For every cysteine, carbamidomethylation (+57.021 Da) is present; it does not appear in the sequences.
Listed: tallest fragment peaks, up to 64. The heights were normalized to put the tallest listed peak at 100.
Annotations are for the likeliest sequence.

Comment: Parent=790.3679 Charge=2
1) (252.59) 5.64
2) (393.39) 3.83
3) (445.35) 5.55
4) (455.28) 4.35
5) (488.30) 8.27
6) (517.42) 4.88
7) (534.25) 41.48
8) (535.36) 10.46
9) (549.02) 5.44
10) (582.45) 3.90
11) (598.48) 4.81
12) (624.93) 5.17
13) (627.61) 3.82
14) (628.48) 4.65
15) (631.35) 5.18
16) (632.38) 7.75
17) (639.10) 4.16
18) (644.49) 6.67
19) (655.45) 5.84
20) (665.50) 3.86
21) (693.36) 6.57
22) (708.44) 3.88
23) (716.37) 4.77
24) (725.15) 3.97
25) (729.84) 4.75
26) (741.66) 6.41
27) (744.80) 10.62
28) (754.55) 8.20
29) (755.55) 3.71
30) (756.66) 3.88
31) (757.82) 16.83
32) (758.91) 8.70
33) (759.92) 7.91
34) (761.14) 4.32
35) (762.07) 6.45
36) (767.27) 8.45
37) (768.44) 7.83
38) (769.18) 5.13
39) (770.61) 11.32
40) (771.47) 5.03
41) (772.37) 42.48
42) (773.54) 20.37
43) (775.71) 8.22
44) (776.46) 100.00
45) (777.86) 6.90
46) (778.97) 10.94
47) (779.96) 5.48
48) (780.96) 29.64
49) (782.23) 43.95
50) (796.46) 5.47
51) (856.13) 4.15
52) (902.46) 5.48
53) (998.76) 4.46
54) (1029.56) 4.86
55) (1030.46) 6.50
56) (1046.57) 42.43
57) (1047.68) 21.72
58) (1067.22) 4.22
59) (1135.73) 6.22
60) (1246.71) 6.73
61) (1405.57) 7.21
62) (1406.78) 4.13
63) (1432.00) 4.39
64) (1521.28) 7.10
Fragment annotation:
* 534.25 = y5
* 796.46 = y7 +FD
* 1135.73 = y10 +PIE
* 445.35 = b3 +RCQ
* 655.45 = b5 +PI
* 1046.57 = b8 +EFD
* 631.35 = y6-H2O
* 767.27 = b6-NH3
* 1029.56 = b8-NH3
* 782.23 = precursor-NH3++
* 535.36 = y5 iso1
* 1047.68 = b8 iso1
Sequence: RCQPIEFDSTGNR [0.99]
Modified residues: only the fixed ones; Elemental formula: C64H102N22O23S; Monoisotopic mass: 1578.7209 Da; Explained intensity: 29%; Bond coverage: 4 of 12; Source protein: Integrin alpha-V (Itgav, P43406); Residues: 96-108; Measured neutral mass: 1578.721 Da; Order not fixed by the main ion series: R1-Q3, P4-I5, F7-D8, S9-R13

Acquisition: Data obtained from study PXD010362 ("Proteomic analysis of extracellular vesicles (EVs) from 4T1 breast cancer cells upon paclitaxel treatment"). The biological material was derived from Mus musculus. The sample: strain: 4T1; material: extracellular vesicles; treatment: paclitaxel; time: 72 h; medium: EV-depleted medium with 5% FBS. Mass spectrometer: LTQ Orbitrap Elite. Fragment masses are of low resolution, good to about 0.5 m/z.